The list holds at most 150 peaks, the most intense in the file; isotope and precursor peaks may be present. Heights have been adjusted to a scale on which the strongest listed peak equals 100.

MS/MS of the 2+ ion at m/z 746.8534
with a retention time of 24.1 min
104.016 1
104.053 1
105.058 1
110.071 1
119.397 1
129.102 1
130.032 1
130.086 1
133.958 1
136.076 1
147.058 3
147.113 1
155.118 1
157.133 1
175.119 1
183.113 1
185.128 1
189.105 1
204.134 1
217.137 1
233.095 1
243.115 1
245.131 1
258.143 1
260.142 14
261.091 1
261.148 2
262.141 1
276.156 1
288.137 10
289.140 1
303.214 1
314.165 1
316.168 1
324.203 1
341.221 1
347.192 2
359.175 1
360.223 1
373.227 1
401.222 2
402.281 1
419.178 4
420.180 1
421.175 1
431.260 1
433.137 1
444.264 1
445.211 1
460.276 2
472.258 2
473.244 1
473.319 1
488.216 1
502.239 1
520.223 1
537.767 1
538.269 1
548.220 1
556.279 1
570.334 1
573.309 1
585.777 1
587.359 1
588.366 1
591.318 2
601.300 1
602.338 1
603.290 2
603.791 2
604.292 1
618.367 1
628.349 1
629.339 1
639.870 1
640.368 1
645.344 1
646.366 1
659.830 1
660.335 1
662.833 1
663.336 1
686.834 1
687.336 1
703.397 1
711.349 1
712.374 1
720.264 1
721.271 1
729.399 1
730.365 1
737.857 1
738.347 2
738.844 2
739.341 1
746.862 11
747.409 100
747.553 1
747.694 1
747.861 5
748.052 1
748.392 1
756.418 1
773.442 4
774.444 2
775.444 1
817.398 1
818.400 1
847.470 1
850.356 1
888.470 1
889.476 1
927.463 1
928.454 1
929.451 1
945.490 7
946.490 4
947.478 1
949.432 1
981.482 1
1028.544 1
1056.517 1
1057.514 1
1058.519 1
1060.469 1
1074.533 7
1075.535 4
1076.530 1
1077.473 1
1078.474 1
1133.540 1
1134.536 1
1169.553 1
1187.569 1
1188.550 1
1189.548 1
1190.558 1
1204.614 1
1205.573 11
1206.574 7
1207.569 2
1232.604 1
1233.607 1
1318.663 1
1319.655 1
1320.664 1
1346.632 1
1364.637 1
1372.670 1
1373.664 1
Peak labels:
* 104.053 = Imm-M
* 105.058 = Imm-M M+1
* 129.102 = y1-H2O
* 130.086 = y1-NH3
* 147.058 = a1
* 147.113 = y1
* 217.137 = internal LM-CO
* 233.095 = internal ME-CO
* 245.131 = internal LM
* 260.142 = a2
* 261.091 = internal ME
* 261.148 = a2 M+1
* 288.137 = b2
* 289.140 = b2 M+1
* 303.214 = y2
* 402.281 = y3
* 419.178 = b3
* 420.180 = b3 M+1
* 433.137 = internal MEGD
* 473.244 = y8 2+
* 473.319 = y4
* 520.223 = a4
* 537.767 = y9 2+
* 538.269 = y9 2+ M+1
* 548.220 = b4
* 570.334 = y5-NH3
* 587.359 = y5
* 588.366 = y5 M+1
* 603.290 = y10 2+
* 603.791 = y10 2+ M+1
* 604.292 = y10 2+ M+2
* 659.830 = y11 2+
* 660.335 = y11 2+ M+1
* 720.264 = b6
* 721.271 = b6 M+1
* 738.347 = parent-NH3 2+
* 738.844 = parent-NH3 2+ M+1
* 739.341 = parent-NH3 2+ M+2
* 756.418 = y6-NH3
* 773.442 = y6
* 774.444 = y6 M+1
* 775.444 = y6 M+2
* 888.470 = y7
* 889.476 = y7 M+1
* 928.454 = y8-NH3
* 929.451 = y8-NH3 M+1
* 945.490 = y8
* 946.490 = y8 M+1
* 1056.517 = y9-H2O
* 1057.514 = y9-NH3
* 1058.519 = y9-NH3 M+1
* 1074.533 = y9
* 1075.535 = y9 M+1
* 1076.530 = y9 M+2
* 1187.569 = y10-H2O
* 1188.550 = y10-NH3
* 1189.548 = y10-NH3 M+1
* 1190.558 = y10-NH3 M+2
* 1205.573 = y10
* 1206.574 = y10 M+1
* 1207.569 = y10 M+2
* 1318.663 = y11
* 1319.655 = y11 M+1
* 1320.664 = y11 M+2
Proposed sequence: C(+71.04)LMEGDWNAVRK
P(correct): 90%
Mods: propionamide on C1; Precursor mass error: -2.7 ppm; Bonds covered: 11 of 11; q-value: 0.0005; Taxon: Akkermansia muciniphila; Observed mass: 1491.692 Da; Order taken from the database: none

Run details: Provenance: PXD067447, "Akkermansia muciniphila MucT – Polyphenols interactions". The analysed material came from Akkermansia muciniphila ATCC BAA-835. Sample details: strain: MucT (ATCC BAA-835); material: cells; medium: basal medium; treatment: vehicle control; time: 12 h. Digestion enzyme: trypsin. Acquired on Orbitrap Exploris 480 with HCD.